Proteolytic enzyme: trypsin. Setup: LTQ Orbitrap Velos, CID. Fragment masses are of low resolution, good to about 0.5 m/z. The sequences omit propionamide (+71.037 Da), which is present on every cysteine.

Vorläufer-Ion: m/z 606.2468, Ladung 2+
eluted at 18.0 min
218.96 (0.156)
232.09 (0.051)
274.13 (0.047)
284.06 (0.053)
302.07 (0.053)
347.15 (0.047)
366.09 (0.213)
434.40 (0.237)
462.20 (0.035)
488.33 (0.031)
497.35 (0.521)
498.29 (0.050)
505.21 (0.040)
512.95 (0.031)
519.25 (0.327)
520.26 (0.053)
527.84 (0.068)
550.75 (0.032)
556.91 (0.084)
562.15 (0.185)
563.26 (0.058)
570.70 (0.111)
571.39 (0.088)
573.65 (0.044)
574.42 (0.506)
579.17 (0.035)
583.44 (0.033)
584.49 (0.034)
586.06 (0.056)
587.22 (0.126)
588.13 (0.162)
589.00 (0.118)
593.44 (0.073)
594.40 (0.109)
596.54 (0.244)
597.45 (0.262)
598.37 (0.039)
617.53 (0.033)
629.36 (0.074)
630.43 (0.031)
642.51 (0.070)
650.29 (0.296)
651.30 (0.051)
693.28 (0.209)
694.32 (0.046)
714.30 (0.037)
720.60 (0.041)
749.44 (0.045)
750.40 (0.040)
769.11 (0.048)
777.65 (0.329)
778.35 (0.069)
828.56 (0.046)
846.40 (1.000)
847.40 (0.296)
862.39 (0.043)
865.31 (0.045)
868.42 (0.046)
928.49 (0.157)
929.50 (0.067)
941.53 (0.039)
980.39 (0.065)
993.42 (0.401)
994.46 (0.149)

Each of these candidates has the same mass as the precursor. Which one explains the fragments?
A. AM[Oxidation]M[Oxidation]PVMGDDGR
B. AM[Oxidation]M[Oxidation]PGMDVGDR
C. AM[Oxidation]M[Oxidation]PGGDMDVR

A (AM[Oxidation]M[Oxidation]PVMGDDGR).

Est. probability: 99%
Assignments: y2 = 232.09 | y3 = 347.15 | y4 = 462.20 | y5 = 519.25 | y6 = 650.29 | y7 = 749.44 | y8 = 846.40 | y9 = 993.42 | y9^2+ = 497.35 | y10^2+ = 570.70 | b2 = 218.96 | b3 = 366.09 | b5 = 562.15 | b6 = 693.28 | b8 = 865.31 | b9 = 980.39 | parent-H2O^2+ = 597.45 | y5 13C = 520.26 | b5 13C = 563.26 | y6 13C = 651.30 | b6 13C = 694.32 | y8 13C = 847.40 | y9 13C = 994.46